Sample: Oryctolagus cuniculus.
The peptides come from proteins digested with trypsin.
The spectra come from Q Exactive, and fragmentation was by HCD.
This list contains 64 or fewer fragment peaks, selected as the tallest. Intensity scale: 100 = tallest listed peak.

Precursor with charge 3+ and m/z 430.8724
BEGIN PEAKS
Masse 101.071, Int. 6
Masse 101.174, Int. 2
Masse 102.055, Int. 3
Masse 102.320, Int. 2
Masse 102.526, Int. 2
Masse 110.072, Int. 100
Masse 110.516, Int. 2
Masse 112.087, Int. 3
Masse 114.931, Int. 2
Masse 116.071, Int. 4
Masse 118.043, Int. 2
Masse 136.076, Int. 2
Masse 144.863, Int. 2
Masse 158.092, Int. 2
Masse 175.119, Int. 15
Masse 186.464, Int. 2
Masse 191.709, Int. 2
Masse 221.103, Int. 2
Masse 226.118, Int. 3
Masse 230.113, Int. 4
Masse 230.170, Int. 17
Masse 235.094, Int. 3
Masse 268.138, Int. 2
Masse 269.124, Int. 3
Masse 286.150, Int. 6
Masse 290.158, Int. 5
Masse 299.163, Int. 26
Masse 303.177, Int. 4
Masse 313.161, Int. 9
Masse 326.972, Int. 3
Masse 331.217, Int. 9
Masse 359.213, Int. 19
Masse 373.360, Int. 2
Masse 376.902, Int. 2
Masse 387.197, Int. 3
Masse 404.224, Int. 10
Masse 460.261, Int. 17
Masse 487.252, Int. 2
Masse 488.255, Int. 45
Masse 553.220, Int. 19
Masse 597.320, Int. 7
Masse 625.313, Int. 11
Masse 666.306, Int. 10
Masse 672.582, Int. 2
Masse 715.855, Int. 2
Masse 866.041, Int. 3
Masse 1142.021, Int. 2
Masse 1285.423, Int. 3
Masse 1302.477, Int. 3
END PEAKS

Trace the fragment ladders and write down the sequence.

A precursor at m/z 430.8724 with charge 3+ means a neutral mass of 1289.595 Da.

Take water plus a proton (19.018) as the start and read the y series from the C-terminus:
y1 175.119: +156.101 = R
y2 303.177: +128.058 = Q
y3 404.224: +101.047 = T
y4 553.220: +148.996 = C(+45.99)
y5 666.306: +113.086 = L/I
Remainder from the last y ion to MH+: 624.30 = an open gap

b ladder as read from the N-terminus, with a proton (1.007) as the base:
b1 359.213: +358.206 = E with the terminal +229.16
b2 488.255: +129.042 = E
b3 625.313: +137.058 = H

The assignment is [TMT6plex]-EEHLC[Methylthio]TQR, and calculation gives its mass as 1289.606 Da. Note that the steps do not separate L from I.

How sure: highly likely, 90%
Fragment annotation: {"101.071": "immonium Q", "102.055": "immonium E", "110.072": "immonium H", "112.087": "immonium R-NH3", "158.092": "y(1)-NH3", "175.119": "y(1)", "230.113": "TQ internal", "230.170": "tag ion", "286.150": "y(2)-NH3", "303.177": "y(2)", "313.161": "b(3)++", "331.217": "a(1)", "359.213": "b(1)", "387.197": "y(3)-NH3", "404.224": "y(3)", "460.261": "a(2)", "488.255": "b(2)", "553.220": "y(4)", "597.320": "a(3)", "625.313": "b(3)", "666.306": "y(5)"}